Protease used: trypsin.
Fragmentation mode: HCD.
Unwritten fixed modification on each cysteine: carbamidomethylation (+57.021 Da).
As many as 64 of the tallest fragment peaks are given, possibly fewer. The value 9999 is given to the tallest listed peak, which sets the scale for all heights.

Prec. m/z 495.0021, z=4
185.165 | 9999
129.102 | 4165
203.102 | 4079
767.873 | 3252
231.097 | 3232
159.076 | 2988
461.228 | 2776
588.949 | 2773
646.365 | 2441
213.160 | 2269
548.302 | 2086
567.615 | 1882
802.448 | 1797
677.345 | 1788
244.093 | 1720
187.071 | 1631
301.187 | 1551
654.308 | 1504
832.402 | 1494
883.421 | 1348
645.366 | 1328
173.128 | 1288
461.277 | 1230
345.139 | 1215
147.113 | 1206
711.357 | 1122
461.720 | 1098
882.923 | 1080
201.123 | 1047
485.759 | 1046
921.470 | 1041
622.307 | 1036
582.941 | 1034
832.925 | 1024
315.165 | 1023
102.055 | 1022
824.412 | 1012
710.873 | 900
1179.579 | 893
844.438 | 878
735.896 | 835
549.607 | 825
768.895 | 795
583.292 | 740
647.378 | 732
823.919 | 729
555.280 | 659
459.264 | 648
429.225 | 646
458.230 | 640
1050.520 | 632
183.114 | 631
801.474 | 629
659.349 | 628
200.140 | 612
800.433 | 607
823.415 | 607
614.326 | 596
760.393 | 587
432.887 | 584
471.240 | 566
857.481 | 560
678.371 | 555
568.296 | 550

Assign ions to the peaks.
imm(E) = 102.055 | y1-H2O = 129.102 | y1 = 147.113 | a2 = 185.165 | b2 = 213.160 | int(GKE) = 315.165 | int(TEN) = 345.139 | y8-CH4SO++ = 429.225 | y8++ = 461.228 | y4 = 461.277 | y5 = 548.302 | b10-H2O++ = 568.296 | y15+++ = 588.949 | y11++ = 654.308 | y6-H2O = 659.349 | y6 = 677.345 | y13++ = 767.873 | y14++ = 832.402 | y15++ = 882.923 | y15++ isotope = 883.421

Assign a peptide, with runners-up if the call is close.
#1 LVTENLKEEPM(ox)ESGKEK (prob. 99%)

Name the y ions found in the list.
y1, y4, y5, y6, y8, y11, y13, y14 and y15.

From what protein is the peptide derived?
Anoctamin-10 (ANO10, Q9NW15), residues 642 to 658.